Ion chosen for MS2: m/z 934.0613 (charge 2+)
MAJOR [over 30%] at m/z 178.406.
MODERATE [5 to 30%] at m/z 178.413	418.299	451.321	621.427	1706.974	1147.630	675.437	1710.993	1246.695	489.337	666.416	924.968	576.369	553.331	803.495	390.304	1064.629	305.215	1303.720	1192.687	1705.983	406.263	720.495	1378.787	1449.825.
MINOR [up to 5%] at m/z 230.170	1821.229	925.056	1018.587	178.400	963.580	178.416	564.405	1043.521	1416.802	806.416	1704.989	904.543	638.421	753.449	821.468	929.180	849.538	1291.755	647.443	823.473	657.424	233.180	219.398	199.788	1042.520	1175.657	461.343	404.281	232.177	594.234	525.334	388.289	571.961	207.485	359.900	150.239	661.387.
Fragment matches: {"451.321": "y1 +K[TMTpro]", "564.405": "y2 +L", "621.427": "y3 +G", "720.495": "y4 +V", "849.538": "y5 +E", "963.580": "y6 +N", "1064.629": "y7 +T", "1192.687": "y8 +Q", "1291.755": "y9 +V", "1378.787": "y10 +S", "1449.825": "y11 +A", "418.299": "b1 +[TMTpro]-I", "489.337": "b2 +A", "576.369": "b3 +S", "675.437": "b4 +V", "803.495": "b5 +Q", "904.543": "b6 +T", "1018.587": "b7 +N", "1147.630": "b8 +E", "1246.695": "b9 +V", "1303.720": "b10 +G", "1416.802": "b11 +L", "1175.657": "y8-17", "657.424": "b4-18", "390.304": "a1", "461.343": "a2", "647.443": "a4", "925.056": "p-18^2+", "305.215": "intact tag"}
Top hit: [TMTpro]-IASVQTNEVGLK[TMTpro]
ID confidence: 0.99
Not ruled out: none close
PTMs: a TMTpro tag on the N-terminus and a TMTpro tag on K12; Theoretical neutral mass: 1866.1072 Da; Explained intensity: 42%; Cleavages seen: 11 of 11; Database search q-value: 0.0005; Source protein: Carbamoyl-phosphate synthase [ammonia], mitochondrial (CPS1, P31327); Taxon: Homo sapiens; Measured neutral mass: 1866.108 Da; Specificity: one end was not made by the enzyme

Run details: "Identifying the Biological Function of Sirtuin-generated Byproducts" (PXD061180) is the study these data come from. This one is from Homo sapiens. Experimental condition: strain: HCT116; material: cell lysate; extract: soluble fraction after 48-58 °C heat gradient; multiplexed treatments: water control, O-acetyl-ADP-ribose, ADP-ribose, nicotinamide, NAD, AMP (1 mM each). Digestion was done with trypsin. The mass spectrometer used was Orbitrap Fusion Lumos, with HCD as the fragmentation method.